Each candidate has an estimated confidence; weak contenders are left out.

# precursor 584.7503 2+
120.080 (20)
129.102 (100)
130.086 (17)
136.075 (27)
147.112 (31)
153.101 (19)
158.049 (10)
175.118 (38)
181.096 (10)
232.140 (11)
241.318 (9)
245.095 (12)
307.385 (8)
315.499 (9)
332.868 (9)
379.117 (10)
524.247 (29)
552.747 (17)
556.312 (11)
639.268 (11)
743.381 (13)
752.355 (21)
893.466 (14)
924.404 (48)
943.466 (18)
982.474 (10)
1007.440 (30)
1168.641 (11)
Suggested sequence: PM[Oxidation]GDIDYEGR
Estimated probability: 0.98
PTMs: oxidation on M2; Calculated mass: 1167.4866 Da; Mass error: -0.5 ppm; Matched intensity: 44%; Bonds covered: 6 of 9; Precursor neutral mass: 1167.486 Da
Marked peaks:
  924.404 y8
  175.118 y1
  1007.440 y9-CH4SO
  524.247 y4
  136.075 imm(Y)
  752.355 y6
  552.747 precursor-CH4SO++
  245.095 b2
  639.268 y5
  232.140 y2
  181.096 b2-CH4SO

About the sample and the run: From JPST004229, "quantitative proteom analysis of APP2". Source species: Arabidopsis thaliana. Peptides were generated by digestion with trypsin. Measured on Orbitrap Exploris 480 (HCD).